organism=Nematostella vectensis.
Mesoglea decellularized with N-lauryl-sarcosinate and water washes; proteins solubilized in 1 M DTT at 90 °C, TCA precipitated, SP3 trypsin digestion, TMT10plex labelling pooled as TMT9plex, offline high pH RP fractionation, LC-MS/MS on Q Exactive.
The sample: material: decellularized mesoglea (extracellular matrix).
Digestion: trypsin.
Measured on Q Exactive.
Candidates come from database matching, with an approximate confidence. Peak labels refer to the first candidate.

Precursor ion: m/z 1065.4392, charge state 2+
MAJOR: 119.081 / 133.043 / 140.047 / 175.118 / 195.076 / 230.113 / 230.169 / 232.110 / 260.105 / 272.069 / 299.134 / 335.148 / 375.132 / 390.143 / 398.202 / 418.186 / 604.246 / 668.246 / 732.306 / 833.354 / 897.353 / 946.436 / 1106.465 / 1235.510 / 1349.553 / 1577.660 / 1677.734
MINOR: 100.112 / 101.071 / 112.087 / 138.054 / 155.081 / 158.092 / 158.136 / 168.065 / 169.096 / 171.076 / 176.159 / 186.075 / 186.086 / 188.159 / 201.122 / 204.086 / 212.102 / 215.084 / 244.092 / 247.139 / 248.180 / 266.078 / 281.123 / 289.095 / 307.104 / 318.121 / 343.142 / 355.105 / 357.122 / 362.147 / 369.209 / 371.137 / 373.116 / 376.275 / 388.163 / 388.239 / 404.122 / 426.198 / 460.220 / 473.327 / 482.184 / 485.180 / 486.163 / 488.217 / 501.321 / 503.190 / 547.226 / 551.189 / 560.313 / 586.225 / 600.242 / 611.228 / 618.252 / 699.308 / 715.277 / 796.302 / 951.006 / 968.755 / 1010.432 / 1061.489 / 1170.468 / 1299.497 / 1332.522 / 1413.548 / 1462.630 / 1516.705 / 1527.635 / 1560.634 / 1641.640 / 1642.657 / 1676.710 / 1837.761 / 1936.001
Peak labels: 175.118 = y1 +R, 335.148 = y2 +C[+57.0215], 482.184 = y3 +M[+15.9949], 611.228 = y4 +E, 668.246 = y5 +G, 796.302 = y6 +Q, 897.353 = y7 +T, 1010.432 = y8 +L, 1170.468 = y9 +C[+57.0215], 1299.497 = y10 +E, 1413.548 = y11 +N, 230.113 = b2 +TQ, 390.143 = b3 +C[+57.0215], 1462.630 = b12, 158.092 = y1-NH3, 318.121 = y2-NH3, 418.186 = y3-CH4SO, 547.226 = y4-CH4SO, 604.246 = y5-CH4SO, 732.306 = y6-CH4SO, 833.354 = y7-CH4SO, 946.436 = y8-CH4SO, 1106.465 = y9-CH4SO, 1235.510 = y10-CH4SO, 1349.553 = y11-CH4SO, 1577.660 = y13-CH4SO, 212.102 = b2-H2O, 373.116 = b3-NH3, 586.225 = b5-H2O, 699.308 = b6-H2O, 362.147 = a3, 375.132 = internal-C[+57.0215]VD, 388.163 = internal-QC[+57.0215]V, 404.122 = internal-NEC[+57.0215], 488.217 = internal-C[+57.0215]VDI, 503.190 = internal-QC[+57.0215]VD, 101.071 = imm. Q, 112.087 = imm. R-NH3, 133.043 = imm. C(cam)
Peptide: TQC[+57.0215]VDINEC[+57.0215]LTQGEM[+15.9949]C[+57.0215]R (99%)
Formula: C81H136N26O33S4
Calculated mass: 2128.8646 Da
Precursor mass error: -0.4 ppm
Matched intensity: 53%
Bonds covered: 13 of 16
Protein match: Uncharacterized protein (NEMVEDRAFT_v1g11770, A7SBY8)
Location: 262-278
Protein's organism: Nematostella vectensis
Precursor neutral mass: 2128.864 Da
Residues whose order the peaks leave open: T1-Q2, V4-I6